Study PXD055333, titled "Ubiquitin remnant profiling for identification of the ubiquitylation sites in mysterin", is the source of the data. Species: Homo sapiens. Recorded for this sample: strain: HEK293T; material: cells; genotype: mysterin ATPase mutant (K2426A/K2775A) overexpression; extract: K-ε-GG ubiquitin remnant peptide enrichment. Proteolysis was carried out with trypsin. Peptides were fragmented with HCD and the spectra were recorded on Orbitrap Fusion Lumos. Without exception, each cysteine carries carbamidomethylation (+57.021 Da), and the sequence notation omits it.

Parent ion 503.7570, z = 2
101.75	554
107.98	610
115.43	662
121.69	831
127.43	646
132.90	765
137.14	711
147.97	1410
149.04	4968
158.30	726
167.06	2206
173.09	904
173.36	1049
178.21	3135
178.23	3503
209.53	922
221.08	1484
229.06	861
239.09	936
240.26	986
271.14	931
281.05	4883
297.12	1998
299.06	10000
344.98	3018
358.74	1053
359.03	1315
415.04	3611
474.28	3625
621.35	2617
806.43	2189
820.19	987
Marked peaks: 474.28 -> y3; 621.35 -> y4; 806.43 -> y7; 297.12 -> b4-H2O; 173.09 -> a2
Match: EAGGAFGK[GG]R - 90%
Mods: a diglycine remnant of ubiquitin on K8 | Formula: C42H67N15O14 | Calculated monoisotopic mass: 1005.4992 Da | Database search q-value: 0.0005 | Source protein: ATPase inhibitor, mitochondrial (ATP5IF1, Q9UII2) | Measured neutral mass: 1005.499 Da | Residues the ladder does not order: E1-A2, G3-A5, G7-R9